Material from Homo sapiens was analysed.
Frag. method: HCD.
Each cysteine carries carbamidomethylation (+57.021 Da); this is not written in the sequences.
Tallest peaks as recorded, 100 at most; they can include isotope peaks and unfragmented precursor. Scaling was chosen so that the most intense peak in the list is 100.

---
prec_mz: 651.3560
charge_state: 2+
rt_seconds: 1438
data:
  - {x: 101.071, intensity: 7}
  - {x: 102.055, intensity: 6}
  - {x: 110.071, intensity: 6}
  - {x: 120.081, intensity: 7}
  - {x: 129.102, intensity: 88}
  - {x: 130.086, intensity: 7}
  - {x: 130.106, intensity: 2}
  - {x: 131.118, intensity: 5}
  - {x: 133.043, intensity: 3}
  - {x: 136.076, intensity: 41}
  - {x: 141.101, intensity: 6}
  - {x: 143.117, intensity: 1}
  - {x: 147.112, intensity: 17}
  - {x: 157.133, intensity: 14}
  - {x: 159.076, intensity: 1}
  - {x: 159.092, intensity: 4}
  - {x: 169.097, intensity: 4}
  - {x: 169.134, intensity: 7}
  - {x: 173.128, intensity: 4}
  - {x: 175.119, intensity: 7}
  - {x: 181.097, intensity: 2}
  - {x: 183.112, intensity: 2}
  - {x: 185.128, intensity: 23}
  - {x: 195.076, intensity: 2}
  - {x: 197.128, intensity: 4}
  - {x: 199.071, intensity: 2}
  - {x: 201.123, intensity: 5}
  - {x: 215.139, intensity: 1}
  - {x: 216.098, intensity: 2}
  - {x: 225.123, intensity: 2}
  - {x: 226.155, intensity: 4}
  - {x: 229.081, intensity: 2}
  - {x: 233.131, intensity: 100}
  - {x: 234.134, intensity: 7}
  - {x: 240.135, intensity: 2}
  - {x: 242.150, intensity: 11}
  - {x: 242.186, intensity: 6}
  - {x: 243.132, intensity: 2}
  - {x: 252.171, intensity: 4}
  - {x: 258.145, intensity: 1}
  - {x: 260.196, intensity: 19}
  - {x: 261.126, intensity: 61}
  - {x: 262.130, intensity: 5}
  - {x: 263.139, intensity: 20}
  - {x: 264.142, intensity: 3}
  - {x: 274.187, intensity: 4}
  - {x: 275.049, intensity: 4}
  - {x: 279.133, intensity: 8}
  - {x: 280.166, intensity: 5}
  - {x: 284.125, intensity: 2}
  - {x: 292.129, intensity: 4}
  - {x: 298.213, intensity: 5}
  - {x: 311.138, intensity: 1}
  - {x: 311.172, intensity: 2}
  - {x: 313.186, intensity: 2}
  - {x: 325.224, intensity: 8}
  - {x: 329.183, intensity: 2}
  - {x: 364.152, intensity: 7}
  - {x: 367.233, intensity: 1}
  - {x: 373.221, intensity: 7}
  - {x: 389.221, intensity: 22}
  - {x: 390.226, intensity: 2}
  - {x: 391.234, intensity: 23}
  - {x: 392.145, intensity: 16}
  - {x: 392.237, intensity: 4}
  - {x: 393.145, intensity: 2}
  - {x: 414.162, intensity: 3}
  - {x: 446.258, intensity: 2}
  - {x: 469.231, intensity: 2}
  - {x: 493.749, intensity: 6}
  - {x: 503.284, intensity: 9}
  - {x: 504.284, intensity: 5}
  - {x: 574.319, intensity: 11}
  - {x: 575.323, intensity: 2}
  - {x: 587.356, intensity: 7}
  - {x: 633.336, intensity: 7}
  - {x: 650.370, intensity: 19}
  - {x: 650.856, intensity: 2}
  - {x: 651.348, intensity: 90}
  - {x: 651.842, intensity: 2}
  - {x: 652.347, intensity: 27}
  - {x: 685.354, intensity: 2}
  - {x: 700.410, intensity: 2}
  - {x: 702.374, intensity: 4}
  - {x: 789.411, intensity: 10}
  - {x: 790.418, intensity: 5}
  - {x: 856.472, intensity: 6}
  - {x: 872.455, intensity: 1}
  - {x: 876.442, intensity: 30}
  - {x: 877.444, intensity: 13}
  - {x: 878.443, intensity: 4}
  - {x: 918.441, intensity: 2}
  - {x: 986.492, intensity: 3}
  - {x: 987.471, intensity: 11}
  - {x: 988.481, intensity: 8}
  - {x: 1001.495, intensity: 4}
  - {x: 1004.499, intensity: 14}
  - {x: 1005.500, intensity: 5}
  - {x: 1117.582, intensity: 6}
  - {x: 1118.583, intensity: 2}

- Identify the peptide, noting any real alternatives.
  LAIQSSQAGGELK
Confidence: confident

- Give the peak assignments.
  129.102 y1-H2O, 876.442 y9, 185.128 b2, 260.196 y2, 147.112 y1, 157.133 a2, 1004.499 y10, 877.444 y9 13C, 987.471 y10-NH3, 574.319 y6, 789.411 y8, 503.284 y5, 988.481 y10-NH3 13C, 101.071 immonium Q, 130.086 y1-NH3, 102.055 immonium E, 242.186 y2-H2O, 1117.582 y11, 493.749 y10-H2O^2+, 1005.500 y10 13C, 298.213 b3, 790.418 y8 13C, 504.284 y5 13C, 878.443 y9 13C2, 702.374 y7, 986.492 y10-H2O, 685.354 y7-NH3, 329.183 IQS internal, 311.172 IQS-H2O internal, 130.106 y1-H2O 13C, 575.323 y6 13C, 313.186 AIQ internal, 446.258 y4, 1118.583 y11 13C

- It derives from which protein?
  Host cell factor 1 (HCFC1, P51610), residues 1927 to 1939.

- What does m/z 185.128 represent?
  Ion b2 is the peak at m/z 185.128: the first 2 residues (LA), charge 1+.